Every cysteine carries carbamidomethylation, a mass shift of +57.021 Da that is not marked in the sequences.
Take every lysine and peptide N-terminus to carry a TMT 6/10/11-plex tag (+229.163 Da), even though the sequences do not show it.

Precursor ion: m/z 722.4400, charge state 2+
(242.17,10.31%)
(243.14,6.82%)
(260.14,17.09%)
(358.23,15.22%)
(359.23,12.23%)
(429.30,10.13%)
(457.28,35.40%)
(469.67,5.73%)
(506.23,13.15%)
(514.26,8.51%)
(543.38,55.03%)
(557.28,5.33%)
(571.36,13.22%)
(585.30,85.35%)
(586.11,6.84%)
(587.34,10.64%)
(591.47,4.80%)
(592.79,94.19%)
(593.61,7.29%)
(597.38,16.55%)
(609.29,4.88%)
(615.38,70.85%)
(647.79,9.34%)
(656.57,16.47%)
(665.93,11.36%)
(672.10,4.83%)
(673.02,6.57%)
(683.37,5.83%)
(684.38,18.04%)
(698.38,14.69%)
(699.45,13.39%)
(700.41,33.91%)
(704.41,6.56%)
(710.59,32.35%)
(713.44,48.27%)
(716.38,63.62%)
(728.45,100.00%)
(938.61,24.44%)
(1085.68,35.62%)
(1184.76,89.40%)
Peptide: GLNTIPLFVQL (confident)
Modified residues: only the fixed ones
Calculated monoisotopic mass: 1442.8700 Da
Precursor error: -3.1 ppm
Share of listed intensity explained: 51%
Protein match: Catenin beta-1 (Ctnnb1, Q9WU82)
Measured neutral mass: 1442.865 Da
Residues the ladder does not order: G1-N3, P6-L7, Q10-L11
Peak identities:
(242.17,10.31%) = y2-H2O
(243.14,6.82%) = ?
(260.14,17.09%) = y2
(358.23,15.22%) = ?
(359.23,12.23%) = y3
(429.30,10.13%) = ?
(457.28,35.40%) = ?
(469.67,5.73%) = ?
(506.23,13.15%) = y4
(514.26,8.51%) = b3
(543.38,55.03%) = ?
(557.28,5.33%) = ?
(571.36,13.22%) = ?
(585.30,85.35%) = ?
(586.11,6.84%) = ?
(587.34,10.64%) = a4
(591.47,4.80%) = ?
(592.79,94.19%) = ?
(593.61,7.29%) = ?
(597.38,16.55%) = b4-H2O
(609.29,4.88%) = ?
(615.38,70.85%) = b4
(647.79,9.34%) = ?
(656.57,16.47%) = ?
(665.93,11.36%) = ?
(672.10,4.83%) = ?
(673.02,6.57%) = ?
(683.37,5.83%) = ?
(684.38,18.04%) = ?
(698.38,14.69%) = y6-H2O
(699.45,13.39%) = ?
(700.41,33.91%) = ?
(704.41,6.56%) = ?
(710.59,32.35%) = ?
(713.44,48.27%) = p-H2O 2+
(716.38,63.62%) = y6
(728.45,100.00%) = b5
(938.61,24.44%) = b7
(1085.68,35.62%) = b8
(1184.76,89.40%) = b9

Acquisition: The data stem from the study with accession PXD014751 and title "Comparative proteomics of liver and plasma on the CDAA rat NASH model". Organism: Rattus norvegicus. Recorded for this sample: strain: Han Wistar (RjHan:WI); time: 12 weeks on diet; diet: CDAA and CSAA animals mixed in one TMT plex. The proteins underwent trypsin digestion. MS/MS on Orbitrap Fusion Lumos, fragmentation by CID. Fragment tolerance: 0.5 m/z.